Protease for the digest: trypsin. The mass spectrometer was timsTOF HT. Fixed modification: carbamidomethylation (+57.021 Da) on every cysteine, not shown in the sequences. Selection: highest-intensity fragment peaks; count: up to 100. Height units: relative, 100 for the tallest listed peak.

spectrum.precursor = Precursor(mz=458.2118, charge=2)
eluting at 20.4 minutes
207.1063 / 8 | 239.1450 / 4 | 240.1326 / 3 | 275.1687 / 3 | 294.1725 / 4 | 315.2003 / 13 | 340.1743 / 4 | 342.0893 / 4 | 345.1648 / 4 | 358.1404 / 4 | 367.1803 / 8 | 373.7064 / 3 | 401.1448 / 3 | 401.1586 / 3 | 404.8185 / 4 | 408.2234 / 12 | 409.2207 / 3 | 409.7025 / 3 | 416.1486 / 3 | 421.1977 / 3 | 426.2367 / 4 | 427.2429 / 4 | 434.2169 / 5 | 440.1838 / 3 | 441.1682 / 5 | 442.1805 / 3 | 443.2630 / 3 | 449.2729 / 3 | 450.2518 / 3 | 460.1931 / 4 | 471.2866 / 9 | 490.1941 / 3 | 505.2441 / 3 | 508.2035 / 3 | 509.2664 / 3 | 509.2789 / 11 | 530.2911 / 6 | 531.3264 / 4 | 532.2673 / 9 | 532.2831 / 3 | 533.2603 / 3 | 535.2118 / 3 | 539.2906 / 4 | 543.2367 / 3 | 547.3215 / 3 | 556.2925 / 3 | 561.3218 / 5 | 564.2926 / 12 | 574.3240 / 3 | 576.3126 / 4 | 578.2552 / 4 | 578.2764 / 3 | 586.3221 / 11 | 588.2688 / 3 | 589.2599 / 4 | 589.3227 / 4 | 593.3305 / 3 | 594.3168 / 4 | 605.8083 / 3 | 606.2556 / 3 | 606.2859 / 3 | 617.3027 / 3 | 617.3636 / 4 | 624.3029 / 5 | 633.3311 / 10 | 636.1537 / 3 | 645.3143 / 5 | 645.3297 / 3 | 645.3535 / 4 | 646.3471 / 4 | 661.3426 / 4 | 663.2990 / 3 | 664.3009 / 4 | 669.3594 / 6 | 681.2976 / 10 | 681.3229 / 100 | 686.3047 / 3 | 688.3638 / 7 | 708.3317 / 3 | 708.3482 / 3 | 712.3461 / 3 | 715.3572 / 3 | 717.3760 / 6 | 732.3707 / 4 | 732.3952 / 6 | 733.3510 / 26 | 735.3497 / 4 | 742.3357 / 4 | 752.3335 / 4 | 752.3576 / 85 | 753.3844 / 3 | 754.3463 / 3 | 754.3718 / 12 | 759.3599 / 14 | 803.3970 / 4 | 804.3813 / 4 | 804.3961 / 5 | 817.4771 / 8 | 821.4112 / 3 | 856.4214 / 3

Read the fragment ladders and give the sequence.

At charge 2+, a precursor m/z of 458.2118 gives a neutral mass of 914.409 Da.

For the y series, read from the C-terminus and start from water plus a proton (19.018):
y? 408.2234: +389.2056 = a gap of unknown composition
y? 509.2664: +101.0430 = T
y? 624.3029: +115.0365 = D
y? 681.3229: +57.0200 = G
y? 752.3576: +71.0347 = A
Going from the last y ion to the whole peptide (MH+): 163.06 = Y

What the steps support is YAGDT[389.2056 Da]; they leave the rest open.

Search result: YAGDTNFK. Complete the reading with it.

389.2056: NFK, 389.206 by calculation
Calculated mass 914.413 Da; observed 914.409 Da.

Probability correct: 0.99
Ion assignments: 681.3229 (y6), 752.3576 (y7), 408.2234 (y3), 624.3029 (y5), 664.3009 (y6-NH3), 490.1941 (b5-H2O), 606.2859 (y5-H2O), 663.2990 (y6-H2O), 508.2035 (b5), 509.2664 (y4)